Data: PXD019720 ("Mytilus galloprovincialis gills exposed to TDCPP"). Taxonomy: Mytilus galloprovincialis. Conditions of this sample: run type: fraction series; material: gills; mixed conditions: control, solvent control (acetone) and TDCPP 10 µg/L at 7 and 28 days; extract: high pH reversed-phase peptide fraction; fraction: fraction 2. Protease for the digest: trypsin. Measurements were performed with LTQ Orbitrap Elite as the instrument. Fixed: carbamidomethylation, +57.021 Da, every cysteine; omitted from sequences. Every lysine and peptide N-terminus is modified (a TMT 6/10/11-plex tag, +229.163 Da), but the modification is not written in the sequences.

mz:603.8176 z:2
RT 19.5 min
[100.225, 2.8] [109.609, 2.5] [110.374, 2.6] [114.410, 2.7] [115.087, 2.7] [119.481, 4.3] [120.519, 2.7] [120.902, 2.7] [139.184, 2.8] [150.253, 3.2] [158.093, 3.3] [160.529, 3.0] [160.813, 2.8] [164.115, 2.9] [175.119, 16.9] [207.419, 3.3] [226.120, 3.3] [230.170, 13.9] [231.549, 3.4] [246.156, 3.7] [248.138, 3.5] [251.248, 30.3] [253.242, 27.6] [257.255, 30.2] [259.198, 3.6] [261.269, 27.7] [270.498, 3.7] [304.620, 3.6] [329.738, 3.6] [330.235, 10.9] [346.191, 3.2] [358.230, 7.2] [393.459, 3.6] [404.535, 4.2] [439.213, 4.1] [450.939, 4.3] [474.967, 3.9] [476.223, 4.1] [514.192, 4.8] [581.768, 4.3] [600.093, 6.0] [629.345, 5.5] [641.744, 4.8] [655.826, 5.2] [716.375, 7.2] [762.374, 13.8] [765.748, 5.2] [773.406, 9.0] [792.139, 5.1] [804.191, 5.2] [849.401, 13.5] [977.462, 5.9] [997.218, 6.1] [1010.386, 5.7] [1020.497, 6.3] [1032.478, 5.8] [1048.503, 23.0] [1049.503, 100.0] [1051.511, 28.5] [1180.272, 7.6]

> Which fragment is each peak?
158.093 y1-NH3+, 175.119 y1+, 230.170 intact tag, 246.156 y2+, 259.198 a1+, 330.235 a2+, 358.230 b2+, 629.345 b5+, 716.375 b6+, 762.374 y8+, 773.406 b7+, 849.401 y9+

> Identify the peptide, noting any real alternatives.
GASPSSGTSAR
P(correct): 99%
Runners-up: none

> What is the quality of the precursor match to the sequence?
The theoretical m/z is 603.8174, which gives an error of +0.3 ppm.